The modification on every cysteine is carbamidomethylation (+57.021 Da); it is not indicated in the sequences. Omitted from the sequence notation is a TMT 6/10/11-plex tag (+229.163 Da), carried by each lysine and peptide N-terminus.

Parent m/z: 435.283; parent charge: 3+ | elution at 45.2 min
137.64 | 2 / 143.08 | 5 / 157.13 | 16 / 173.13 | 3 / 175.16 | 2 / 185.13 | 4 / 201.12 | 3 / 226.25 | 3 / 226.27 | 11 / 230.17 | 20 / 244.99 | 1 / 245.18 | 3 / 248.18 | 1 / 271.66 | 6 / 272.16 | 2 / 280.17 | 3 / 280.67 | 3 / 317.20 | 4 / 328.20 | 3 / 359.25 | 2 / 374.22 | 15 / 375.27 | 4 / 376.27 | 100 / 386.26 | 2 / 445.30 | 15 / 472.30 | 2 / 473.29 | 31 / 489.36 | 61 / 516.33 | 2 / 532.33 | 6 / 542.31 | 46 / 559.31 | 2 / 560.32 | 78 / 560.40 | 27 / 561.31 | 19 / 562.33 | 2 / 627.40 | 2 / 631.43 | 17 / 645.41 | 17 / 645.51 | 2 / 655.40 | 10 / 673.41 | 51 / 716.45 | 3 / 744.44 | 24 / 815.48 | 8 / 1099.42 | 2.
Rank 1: SGVSLAALK (confidence 0.99)
Mods: only the fixed ones
Chemical formula: C53[13C]8H108N12[15N]2O16
Monoisotopic mass: 1302.8277 Da
Matched intensity: 84%
Bonds covered: 8 of 8
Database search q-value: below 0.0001
Residues the ladder does not order: none
Peak labels: 143.08 is internal-AA, 157.13 is internal-LA-CO, 173.13 is internal-SL-CO, 185.13 is internal-LA, 201.12 is internal-SL, 230.17 is intact tag, 245.18 is y2++, 272.16 is internal-SLA, 317.20 is b1+, 359.25 is y1-NH3+, 374.22 is b2+, 376.27 is y1+, 445.30 is a3+, 473.29 is b3+, 489.36 is y2+, 532.33 is a4+, 542.31 is b4-H2O+, 560.32 is b4+, 631.43 is y4+, 645.41 is a5+, 655.40 is b5-H2O+, 673.41 is b5+, 744.44 is b6+, 815.48 is b7+

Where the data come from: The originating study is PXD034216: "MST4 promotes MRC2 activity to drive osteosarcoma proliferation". Species: Homo sapiens. The sample: strain: SaOS-2; material: osteosarcoma cells; tmt mix: MST4 overexpression and empty vector control, three replicates each. The proteins had been digested by trypsin. How were the spectra acquired? On Orbitrap Fusion, using HCD.